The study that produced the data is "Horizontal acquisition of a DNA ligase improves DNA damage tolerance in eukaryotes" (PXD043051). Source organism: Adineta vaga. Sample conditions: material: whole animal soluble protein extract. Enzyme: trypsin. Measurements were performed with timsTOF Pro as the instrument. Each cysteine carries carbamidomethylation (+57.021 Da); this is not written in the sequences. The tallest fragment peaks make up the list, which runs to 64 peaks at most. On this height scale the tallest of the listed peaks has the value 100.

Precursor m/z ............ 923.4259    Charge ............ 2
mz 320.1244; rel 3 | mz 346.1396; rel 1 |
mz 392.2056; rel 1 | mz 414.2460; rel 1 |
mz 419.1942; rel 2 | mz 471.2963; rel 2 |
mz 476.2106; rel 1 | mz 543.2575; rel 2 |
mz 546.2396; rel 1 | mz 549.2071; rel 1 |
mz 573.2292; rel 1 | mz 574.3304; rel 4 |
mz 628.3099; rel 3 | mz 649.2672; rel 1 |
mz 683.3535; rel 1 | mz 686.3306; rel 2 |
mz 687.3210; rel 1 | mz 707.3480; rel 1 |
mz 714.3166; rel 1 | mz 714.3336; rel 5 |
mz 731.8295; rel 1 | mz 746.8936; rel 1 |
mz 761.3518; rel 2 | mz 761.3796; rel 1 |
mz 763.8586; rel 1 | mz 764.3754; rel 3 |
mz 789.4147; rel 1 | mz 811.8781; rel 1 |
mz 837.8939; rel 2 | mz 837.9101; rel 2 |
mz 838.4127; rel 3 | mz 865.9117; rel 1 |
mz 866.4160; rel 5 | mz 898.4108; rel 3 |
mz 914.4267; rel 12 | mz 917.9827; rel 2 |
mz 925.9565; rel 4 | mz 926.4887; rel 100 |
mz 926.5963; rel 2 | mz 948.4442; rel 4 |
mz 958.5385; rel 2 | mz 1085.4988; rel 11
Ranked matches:
1. DGFVGDGIHCSETLGGPK: 0.99
PTMs: only the fixed ones
Monoisotopic mass: 1844.8363 Da
Mass error: +0.5 ppm
Matched intensity: 27%
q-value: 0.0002
Precursor neutral mass: 1844.837 Da
Peak identities: 471.2963 = y5, 948.4442 = y9, 1085.4988 = y10, 543.2575 = y10++, 628.3099 = y12++, 714.3336 = y14++, 763.8586 = y15++, 865.9117 = y17++, 320.1244 = b3, 419.1942 = b4, 476.2106 = b5, 761.3518 = b8, 898.4108 = b9, 573.2292 = b11++, 914.4267 = parent-H2O++